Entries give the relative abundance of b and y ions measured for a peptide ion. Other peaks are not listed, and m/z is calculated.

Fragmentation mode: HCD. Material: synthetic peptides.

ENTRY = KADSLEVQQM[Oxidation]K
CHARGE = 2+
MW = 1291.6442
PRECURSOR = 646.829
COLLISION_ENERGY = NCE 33
147.113 = 49 = y1
200.139 = 58 = b2
294.148 = 92 = y2
315.166 = 100 = b3
372.200 = 6 = b7(2+)
402.198 = 21 = b4
422.207 = 40 = y3
436.230 = 12 = b8(2+)
500.259 = 12 = b9(2+)
515.282 = 42 = b5
550.265 = 64 = y4
573.777 = 4 = b10(2+)
644.325 = 76 = b6
649.334 = 65 = y5
743.393 = 76 = b7
778.376 = 64 = y6
871.452 = 57 = b8
891.460 = 29 = y7
978.492 = 48 = y8
999.511 = 38 = b9
1093.519 = 64 = y9
1146.546 = 14 = b10
1164.557 = 68 = y10
//

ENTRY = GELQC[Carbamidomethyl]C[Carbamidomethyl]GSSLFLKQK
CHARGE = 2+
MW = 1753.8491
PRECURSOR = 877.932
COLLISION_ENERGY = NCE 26
147.113 = 9 = y1
187.071 = 14 = b2
275.171 = 31 = y2
300.155 = 33 = b3
403.266 = 43 = y3
428.214 = 13 = b4
516.350 = 23 = y4
663.419 = 23 = y5
664.328 = 27 = y11(2+)
728.358 = 36 = y12(2+)
784.900 = 100 = y13(2+)
863.535 = 10 = y7
1007.588 = 33 = y9
1167.619 = 42 = y10
1327.650 = 46 = y11
//

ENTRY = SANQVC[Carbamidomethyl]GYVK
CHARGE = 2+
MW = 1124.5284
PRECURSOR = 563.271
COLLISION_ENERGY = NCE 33
147.113 = 58 = y1
159.076 = 49 = b2
246.181 = 23 = y2
401.178 = 17 = b4
409.245 = 8 = y3
427.215 = 5 = y7(2+)
466.266 = 27 = y4
484.237 = 19 = y8(2+)
500.246 = 10 = b5
519.755 = 6 = y9(2+)
626.297 = 100 = y5
725.365 = 87 = y6
853.424 = 26 = y7
967.467 = 37 = y8
//

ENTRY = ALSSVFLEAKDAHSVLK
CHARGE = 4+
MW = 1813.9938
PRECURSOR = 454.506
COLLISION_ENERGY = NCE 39
147.113 = 100 = y1
185.128 = 76 = b2
260.197 = 79 = y2
272.160 = 6 = b3
292.182 = 10 = y5(2+)
327.700 = 9 = y6(2+)
359.265 = 18 = y3
446.297 = 44 = y4
449.261 = 16 = y8(2+)
457.242 = 9 = b13(3+)
484.780 = 36 = y9(2+)
549.301 = 18 = y10(2+)
583.356 = 24 = y5
605.843 = 26 = y11(2+)
654.393 = 42 = y6
679.377 = 31 = y12(2+)
769.420 = 69 = y7
897.515 = 37 = y8
968.552 = 48 = y9
1097.595 = 36 = y10
1210.679 = 10 = y11
//